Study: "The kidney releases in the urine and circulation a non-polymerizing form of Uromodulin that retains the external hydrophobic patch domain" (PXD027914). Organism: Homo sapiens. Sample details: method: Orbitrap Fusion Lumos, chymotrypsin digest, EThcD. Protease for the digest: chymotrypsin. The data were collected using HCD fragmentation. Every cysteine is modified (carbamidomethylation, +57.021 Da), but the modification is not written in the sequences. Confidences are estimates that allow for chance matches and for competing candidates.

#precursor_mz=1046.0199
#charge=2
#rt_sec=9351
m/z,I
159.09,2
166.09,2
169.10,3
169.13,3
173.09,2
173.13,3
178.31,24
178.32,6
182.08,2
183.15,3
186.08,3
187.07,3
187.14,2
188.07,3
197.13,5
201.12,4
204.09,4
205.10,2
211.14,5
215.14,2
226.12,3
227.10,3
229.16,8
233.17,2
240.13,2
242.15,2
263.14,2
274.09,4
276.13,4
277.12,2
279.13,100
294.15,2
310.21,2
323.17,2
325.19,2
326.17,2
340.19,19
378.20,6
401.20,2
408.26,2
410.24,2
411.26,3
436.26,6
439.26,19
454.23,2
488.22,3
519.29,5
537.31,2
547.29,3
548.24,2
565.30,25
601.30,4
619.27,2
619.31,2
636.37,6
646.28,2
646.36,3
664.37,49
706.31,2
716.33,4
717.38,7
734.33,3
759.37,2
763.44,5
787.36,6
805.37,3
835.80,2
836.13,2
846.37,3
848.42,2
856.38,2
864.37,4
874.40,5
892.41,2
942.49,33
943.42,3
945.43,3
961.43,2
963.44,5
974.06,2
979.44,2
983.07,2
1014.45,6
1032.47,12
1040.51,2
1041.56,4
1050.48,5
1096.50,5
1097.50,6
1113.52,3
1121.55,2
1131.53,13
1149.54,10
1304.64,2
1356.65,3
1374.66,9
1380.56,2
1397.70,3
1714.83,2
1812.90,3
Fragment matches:
- 182.08: y1+ +Y
- 279.13: y2+ +P
- 378.20: y3+ +V
- 717.38: y6+ +PLE
- 942.49: y9+ +PGA
- 1041.56: y10+ +V
- 619.31: b6+
- 734.33: b7+ +N(+0.98)
- 805.37: b8+ +A
- 892.41: b9+ +S
- 979.44: b10+ +S
- 1050.48: b11+ +A
- 1149.54: b12+ +V
- 1374.66: b15+ +PGA
- 1812.90: b19+
- 169.10: b2-H2O+
- 488.22: b5-H2O+
- 601.30: b6-H2O+
- 716.33: b7-H2O+
- 787.36: b8-H2O+
- 874.40: b9-H2O+
- 961.43: b10-H2O+
- 1032.47: b11-H2O+
- 1131.53: b12-H2O+
- 1356.65: b15-H2O+
- 1121.55: a12+
- 169.13: int. VP-CO
- 183.15: int. PL-CO
- 187.07: int. N(+0.98)A
- 197.13: int. VP
- 205.10: int. GF
- 211.14: int. PL
- 226.12: int. PGA
- 323.17: int. PGAP
- 325.19: int. AVPG
- 326.17: int. EVP
- 340.19: int. PLE
- 436.26: int. PGAPL
- 439.26: int. PLEV
- 565.30: int. PGAPLE
Interpretation: SVDGFLN(+0.98)ASSAVPGAPLEVPY - 99%
Formula: C95H143N21O32
Theoretical neutral mass: 2090.0208 Da
Mass error: +2.1 ppm
Share of listed intensity explained: 58%
Protein: Chondroitin sulfate proteoglycan 4 (CSPG4, Q6UVK1)
Residues: 124-144
Neutral mass: 2090.025 Da
Residues the ladder does not order: S1-L6, P13-A15, P16-E18